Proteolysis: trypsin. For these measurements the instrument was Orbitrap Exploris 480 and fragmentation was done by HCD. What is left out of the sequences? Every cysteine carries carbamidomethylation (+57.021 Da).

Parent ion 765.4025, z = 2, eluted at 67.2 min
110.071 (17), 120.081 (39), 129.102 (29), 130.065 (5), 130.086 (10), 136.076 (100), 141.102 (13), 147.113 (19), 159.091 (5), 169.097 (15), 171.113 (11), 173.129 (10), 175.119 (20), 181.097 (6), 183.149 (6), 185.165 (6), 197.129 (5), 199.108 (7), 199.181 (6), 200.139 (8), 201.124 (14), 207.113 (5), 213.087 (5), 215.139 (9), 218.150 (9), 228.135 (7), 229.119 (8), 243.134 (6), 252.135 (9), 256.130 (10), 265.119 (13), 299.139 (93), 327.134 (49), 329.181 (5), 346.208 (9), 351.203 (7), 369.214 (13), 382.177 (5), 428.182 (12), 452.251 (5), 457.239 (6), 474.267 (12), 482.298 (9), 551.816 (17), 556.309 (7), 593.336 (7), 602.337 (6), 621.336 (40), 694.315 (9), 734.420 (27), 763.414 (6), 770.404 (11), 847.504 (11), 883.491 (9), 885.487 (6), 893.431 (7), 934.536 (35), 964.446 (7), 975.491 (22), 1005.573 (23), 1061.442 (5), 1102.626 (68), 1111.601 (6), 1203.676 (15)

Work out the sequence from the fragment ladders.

Precursor m/z 765.4025 at 2+ works out to 1528.790 Da neutral mass.

From a start of water plus a proton (19.018), the y ions read from the C-terminal end:
y1 147.113: +128.095 = K
y2 218.150: +71.037 = A
y3 346.208: +128.058 = Q
y4 474.267: +128.059 = Q
y5 621.336: +147.069 = F
y6 734.420: +113.084 = L/I
y7 847.504: +113.084 = L/I
y8 934.536: +87.032 = S
y9 1005.573: +71.037 = A
y10 1102.626: +97.053 = P
y11 1203.676: +101.050 = T
The gap from the last y ion to the whole peptide (MH+) is 326.12, which corresponds to a mass that would fit Y + Y

Here is the b series, read from the N-terminus and starting from a proton (1.007):
b2 327.134: +326.127 = a mass that would fit Y + Y
b3 428.182: +101.048 = T

That gives (326.127 Da)TPASLLFQQAK; these steps do not settle the rest. Mass does not tell L from I, so L stands for either.

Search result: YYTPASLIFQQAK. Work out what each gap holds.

Gap 326.127 -> YY (326.127)
The whole peptide comes to 1528.793 Da, against 1528.790 measured.

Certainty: 0.99
Fragment annotation: imm. F (120.081), y1-H2O (129.102), y1-NH3 (130.086), imm. Y (136.076), int(PA-CO) (141.102), y1 (147.113), int(PA) (169.097), int(TP-CO) (171.113), int(TP-H2O) (181.097), int(TP) (199.108), y2-H2O (200.139), y2-NH3 (201.124), y2 (218.150), int(PAS) (256.130), int(YT) (265.119), a2 (299.139), b2 (327.134), y3-NH3 (329.181), y3 (346.208), int(PASL) (369.214), b3 (428.182), y4-NH3 (457.239), y4 (474.267), int(PASLI) (482.298), y10++ (551.816), y11-H2O++ (593.336), y11++ (602.337), y5 (621.336), y6 (734.420), y7 (847.504), y8 (934.536), y9 (1005.573), y10 (1102.626), y11 (1203.676)